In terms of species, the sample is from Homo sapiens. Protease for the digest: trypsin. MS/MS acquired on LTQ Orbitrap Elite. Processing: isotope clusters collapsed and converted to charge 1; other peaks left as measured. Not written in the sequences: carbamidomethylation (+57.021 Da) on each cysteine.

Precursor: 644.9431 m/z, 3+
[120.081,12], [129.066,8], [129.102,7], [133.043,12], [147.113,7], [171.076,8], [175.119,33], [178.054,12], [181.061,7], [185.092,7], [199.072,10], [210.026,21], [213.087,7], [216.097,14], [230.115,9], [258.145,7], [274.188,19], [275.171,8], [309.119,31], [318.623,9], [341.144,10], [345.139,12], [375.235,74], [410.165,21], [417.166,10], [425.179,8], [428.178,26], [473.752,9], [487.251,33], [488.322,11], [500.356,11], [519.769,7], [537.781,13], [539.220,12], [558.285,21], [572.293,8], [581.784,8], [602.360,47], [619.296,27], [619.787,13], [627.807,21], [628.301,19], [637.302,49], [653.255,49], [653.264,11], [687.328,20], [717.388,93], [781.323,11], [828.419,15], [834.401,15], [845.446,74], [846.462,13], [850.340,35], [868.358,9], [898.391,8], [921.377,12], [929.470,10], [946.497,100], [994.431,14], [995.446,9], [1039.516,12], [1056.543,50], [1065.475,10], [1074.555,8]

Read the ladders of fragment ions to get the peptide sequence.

Charge 3+ and m/z 644.9431 put the neutral mass of the precursor at 1931.807 Da.

y ions read from the C-terminal end; the starting point is water plus a proton (19.018):
y1 147.113: +128.095 = K
y2 275.171: +128.058 = Q
y4 487.251: +212.080 = a gap that could be D + P
y5 558.285: +71.034 = A
y6 687.328: +129.043 = E
y7 834.401: +147.073 = F
y8 994.431: +160.030 = C(+57.02)
y9 1065.475: +71.044 = A
Taking the last y ion from MH+ leaves 867.34 = an unread stretch

Reading the b ions from the N-terminus, with a proton (1.007) as the start:
b ion 425.179: +424.172 = an unread stretch
b ion 539.220: +114.041 = N
b ion 653.264: +114.044 = N
b ion 781.323: +128.059 = Q
b ion 868.358: +87.035 = S

So far the sequence reads (424.172 Da)NNQSACFEA(212.080 Da)QK, with masses in place of the unread parts.

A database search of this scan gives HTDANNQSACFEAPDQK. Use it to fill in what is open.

Gap 424.172 -> HTDA (424.171)
Gap 212.080 -> PD (212.080)
Whole peptide: calculated 1931.807 Da, measured 1931.807.

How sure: confident, 99%
Matched peaks: {"immonium F": 120.081, "y1-H2O": 129.102, "immonium C(cam)": 133.043, "y1": 147.113, "y2-NH3": 258.145, "y2": 275.171, "b6-NH3++": 318.623, "PDQ internal": 341.144, "b4": 425.179, "y4": 487.251, "b5": 539.220, "y5": 558.285, "b6": 653.264, "y6": 687.328, "b7": 781.323, "y7": 834.401, "b8-H2O": 850.340, "b8": 868.358, "y16++": 898.391, "b9-H2O": 921.377, "y8": 994.431, "y9": 1065.475}